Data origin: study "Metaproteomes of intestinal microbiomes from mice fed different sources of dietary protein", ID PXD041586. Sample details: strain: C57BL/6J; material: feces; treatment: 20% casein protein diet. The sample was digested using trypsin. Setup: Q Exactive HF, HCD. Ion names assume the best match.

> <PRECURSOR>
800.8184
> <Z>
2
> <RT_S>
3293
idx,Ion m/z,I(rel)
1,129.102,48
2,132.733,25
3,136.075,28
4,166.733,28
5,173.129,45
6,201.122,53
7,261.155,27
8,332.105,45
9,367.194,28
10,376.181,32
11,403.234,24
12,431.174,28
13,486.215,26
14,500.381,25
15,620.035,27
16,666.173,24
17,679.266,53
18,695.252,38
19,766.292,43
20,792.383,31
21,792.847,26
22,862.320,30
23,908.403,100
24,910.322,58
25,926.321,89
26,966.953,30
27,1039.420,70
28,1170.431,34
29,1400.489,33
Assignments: 261.155 [y3 +GGK]; 376.181 [y4 +D]; 695.252 [y7 +GDM(+15.99)]; 766.292 [y8 +A]; 926.321 [y9 +C(+57.02)]; 1039.420 [y10 +L]; 1170.431 [y11 +M]; 1400.489 [y13 +DD]; 201.122 [b2 +VT]; 431.174 [b4 +DD]; 129.102 [y1-H2O]; 173.129 [a2]; 332.105 [int(TDD)]
Leading candidate: VTDDMLC(+57.02)AGDM(+15.99)DGGK (99%)
Modifications: carbamidomethylation on C7 and oxidation on M11
Molecular formula: C61H101N17O27S3
Theoretical neutral mass: 1599.6215 Da
Mass error: +0.5 ppm
Explained intensity: 51%
Bond coverage: 8 of 14
Precursor neutral mass: 1599.622 Da